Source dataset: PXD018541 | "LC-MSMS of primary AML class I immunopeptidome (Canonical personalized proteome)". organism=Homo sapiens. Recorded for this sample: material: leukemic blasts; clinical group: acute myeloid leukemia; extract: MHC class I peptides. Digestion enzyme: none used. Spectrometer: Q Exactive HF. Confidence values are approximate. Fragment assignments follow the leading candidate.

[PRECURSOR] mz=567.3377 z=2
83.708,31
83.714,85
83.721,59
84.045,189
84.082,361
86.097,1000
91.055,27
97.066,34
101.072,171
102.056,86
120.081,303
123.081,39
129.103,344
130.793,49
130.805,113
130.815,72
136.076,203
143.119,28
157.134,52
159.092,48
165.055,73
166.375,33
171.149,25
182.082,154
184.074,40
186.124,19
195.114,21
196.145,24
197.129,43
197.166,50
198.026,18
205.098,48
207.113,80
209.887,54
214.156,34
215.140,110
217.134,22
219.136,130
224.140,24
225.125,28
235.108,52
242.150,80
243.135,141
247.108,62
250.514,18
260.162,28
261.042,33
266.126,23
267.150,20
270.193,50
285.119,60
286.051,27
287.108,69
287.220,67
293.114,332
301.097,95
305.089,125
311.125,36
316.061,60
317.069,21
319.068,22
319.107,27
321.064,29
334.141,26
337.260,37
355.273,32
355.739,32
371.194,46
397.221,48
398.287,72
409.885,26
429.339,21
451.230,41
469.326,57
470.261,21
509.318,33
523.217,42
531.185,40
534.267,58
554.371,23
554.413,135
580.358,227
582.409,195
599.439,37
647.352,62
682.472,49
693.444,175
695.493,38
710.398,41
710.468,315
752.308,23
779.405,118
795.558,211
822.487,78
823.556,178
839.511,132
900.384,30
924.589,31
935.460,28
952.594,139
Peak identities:
immonium L/I 86.097
immonium K-NH3 84.082
y2-H2O 293.114
b6 710.468
a7 795.558
immonium Y 136.076
b5 582.409
immonium E-H2O 84.045
b7 823.556
b6-NH3 693.444
immonium Q 101.072
y1 182.082
b8 952.594
a5 554.413
immonium E 102.056
b3 398.287
b4 469.326
b2 270.193
a6 682.472
QLE internal 371.194
y2 311.125
b6 2+ 355.739
Possible identities:
* RIKAIQLEY: high, 99%
Modified residues: none; Molecular formula: C52H88N14O14; Calculated mass: 1132.6604 Da; Precursor error: +0.4 ppm; Intensity explained: 48%; Bond coverage: 7 of 8; From protein: 26S proteasome non-ATPase regulatory subunit 3 (PSMD3, O43242); Residues: 294-302; Organism: Homo sapiens; Neutral mass: 1132.661 Da; Order taken from the database: R1-I2